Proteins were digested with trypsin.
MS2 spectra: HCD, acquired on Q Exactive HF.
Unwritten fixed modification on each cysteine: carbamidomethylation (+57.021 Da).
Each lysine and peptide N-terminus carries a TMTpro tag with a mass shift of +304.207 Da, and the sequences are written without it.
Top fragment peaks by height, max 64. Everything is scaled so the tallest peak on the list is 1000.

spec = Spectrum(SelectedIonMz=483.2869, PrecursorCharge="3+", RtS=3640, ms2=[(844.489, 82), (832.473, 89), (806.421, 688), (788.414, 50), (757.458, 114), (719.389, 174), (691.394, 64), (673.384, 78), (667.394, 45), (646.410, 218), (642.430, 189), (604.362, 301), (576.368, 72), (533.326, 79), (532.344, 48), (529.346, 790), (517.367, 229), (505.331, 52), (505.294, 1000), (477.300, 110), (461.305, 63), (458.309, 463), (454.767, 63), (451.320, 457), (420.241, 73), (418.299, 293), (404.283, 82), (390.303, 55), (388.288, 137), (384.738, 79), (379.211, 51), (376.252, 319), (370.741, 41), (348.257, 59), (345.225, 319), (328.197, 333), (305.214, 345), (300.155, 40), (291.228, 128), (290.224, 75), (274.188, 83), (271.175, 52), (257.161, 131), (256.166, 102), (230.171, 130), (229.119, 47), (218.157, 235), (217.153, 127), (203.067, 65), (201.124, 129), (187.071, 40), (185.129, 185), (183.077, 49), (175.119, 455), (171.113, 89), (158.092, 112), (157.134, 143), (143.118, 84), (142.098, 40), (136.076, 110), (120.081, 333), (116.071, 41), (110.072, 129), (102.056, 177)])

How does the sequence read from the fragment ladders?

The precursor's neutral mass is 1446.839 Da, given m/z 483.2869 and charge 3+.

y ladder, starting at 19.018 for water plus a proton, read from the C-terminus:
y1 175.119: +156.101 = R
y2 274.188: +99.069 = V
y3 345.225: +71.037 = A
y4 458.309: +113.084 = L/I
y5 529.346: +71.037 = A
y6 642.430: +113.084 = L/I
y7 757.458: +115.028 = D
y8 844.489: +87.031 = S
Gap from the last y ion to MH+: 603.36 = a gap that could be L/I + W, after taking off the terminal +304.21

The b-ion series, read from the N-terminus, with a start of 1.007 (one proton):
b1 376.252: +375.245 = A with the terminal +304.21
b2 505.294: +129.042 = E
b3 604.362: +99.068 = V
b4 691.394: +87.032 = S
b5 806.421: +115.027 = D

The spectrum is assigned to AEVSDIAIAVR, calculated mass 1446.837 Da. Telling L from I takes more than these masses.

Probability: 99%
Assigned peaks: 102.06: immonium E | 143.12: internal AV-CO | 157.13: internal IA-CO | 158.09: y1-NH3 | 171.11: internal AV | 175.12: y1 | 185.13: internal IA | 201.12: internal EV-CO | 203.07: internal SD | 229.12: internal EV | 256.17: internal AIA | 257.16: y2-NH3 | 274.19: y2 | 300.16: internal DIA | 305.21: intact tag | 328.20: y3-NH3 | 345.23: y3 | 348.26: a1 | 376.25: b1 | 458.31: y4 | 477.30: a2 | 505.29: b2 | 529.35: y5 | 576.37: a3 | 604.36: b3 | 642.43: y6 | 673.38: b4-H2O | 691.39: b4 | 757.46: y7 | 788.41: b5-H2O | 806.42: b5 | 844.49: y8